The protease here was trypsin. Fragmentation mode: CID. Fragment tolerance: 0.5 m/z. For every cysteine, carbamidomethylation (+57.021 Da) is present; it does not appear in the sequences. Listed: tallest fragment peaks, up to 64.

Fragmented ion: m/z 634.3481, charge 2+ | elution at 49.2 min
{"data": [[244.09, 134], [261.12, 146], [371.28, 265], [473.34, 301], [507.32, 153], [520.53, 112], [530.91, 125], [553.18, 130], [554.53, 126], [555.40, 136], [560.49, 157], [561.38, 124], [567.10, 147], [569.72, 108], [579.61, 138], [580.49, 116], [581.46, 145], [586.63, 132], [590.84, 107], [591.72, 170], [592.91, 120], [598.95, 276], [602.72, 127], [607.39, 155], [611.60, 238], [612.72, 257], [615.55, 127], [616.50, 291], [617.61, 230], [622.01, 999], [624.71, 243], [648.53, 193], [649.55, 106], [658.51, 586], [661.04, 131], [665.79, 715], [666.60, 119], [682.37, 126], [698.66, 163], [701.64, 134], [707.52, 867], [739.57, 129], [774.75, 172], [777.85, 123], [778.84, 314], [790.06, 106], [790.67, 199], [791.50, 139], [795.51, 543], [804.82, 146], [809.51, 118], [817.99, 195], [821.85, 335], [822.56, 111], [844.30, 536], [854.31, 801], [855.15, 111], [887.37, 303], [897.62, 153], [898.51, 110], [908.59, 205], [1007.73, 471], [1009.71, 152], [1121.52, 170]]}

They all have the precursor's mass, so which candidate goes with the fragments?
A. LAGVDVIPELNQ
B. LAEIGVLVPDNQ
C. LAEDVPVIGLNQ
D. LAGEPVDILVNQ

LAGEPVDILVNQ, candidate D.

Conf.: 99%
Peak annotations:
| m/z | ion |
|---|---|
| 261.12 | y2 |
| 473.34 | y4 |
| 897.62 | y8 |
| 371.28 | b4 |
| 682.37 | b7 |
| 795.51 | b8 |
| 908.59 | b9 |
| 1007.73 | b10 |
| 898.51 | y8 isotope |